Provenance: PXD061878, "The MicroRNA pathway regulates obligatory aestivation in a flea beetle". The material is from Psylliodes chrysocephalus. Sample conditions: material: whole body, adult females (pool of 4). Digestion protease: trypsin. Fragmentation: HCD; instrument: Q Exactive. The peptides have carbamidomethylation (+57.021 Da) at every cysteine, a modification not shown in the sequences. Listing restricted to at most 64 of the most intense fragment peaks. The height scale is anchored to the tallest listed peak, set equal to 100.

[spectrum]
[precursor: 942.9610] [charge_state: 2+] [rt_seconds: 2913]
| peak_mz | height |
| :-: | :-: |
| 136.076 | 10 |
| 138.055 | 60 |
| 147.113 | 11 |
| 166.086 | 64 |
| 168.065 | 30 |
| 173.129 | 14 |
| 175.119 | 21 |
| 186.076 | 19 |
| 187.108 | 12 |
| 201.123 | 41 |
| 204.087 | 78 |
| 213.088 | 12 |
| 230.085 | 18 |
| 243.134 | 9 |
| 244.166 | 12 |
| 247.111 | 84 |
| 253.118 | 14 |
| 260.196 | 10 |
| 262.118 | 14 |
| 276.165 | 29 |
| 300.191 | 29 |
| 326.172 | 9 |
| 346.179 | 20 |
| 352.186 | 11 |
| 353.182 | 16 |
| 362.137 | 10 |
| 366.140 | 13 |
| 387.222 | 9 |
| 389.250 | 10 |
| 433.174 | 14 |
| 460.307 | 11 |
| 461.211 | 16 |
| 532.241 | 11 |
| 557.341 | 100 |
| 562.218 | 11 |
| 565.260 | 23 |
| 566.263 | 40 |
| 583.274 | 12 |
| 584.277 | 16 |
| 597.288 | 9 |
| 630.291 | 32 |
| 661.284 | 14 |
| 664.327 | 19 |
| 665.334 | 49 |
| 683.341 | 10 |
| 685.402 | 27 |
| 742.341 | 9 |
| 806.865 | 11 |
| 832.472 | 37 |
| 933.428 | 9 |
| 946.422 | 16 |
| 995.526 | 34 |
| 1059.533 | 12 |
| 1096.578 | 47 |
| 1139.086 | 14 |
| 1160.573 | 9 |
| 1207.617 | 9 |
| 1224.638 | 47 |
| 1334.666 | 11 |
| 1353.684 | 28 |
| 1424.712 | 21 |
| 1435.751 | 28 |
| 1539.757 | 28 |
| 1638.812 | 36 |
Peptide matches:
#1 VM(ox)VDAEQTYFQPAITR (99%)
Modified residues: oxidation on M2; Molecular formula: C83H129N21O27S; Mass error: -0.7 ppm; Cleavages seen: 13 of 15; Organism: Psylliodes chrysocephalus; Observed mass: 1883.907 Da
Annotation: 136.076 is Imm-Y | 175.119 is y1 | 247.111 is b2 | 276.165 is y2 | 346.179 is b3 | 362.137 is internal-M(ox)VD | 389.250 is y3 | 433.174 is internal-M(ox)VDA | 461.211 is b4 | 532.241 is b5 | 557.341 is y5 | 597.288 is b6-64 | 661.284 is b6 | 685.402 is y6 | 832.472 is y7 | 995.526 is y8 | 1096.578 is y9 | 1207.617 is y10-17 | 1224.638 is y10 | 1353.684 is y11 | 1424.712 is y12 | 1539.757 is y13 | 1638.812 is y14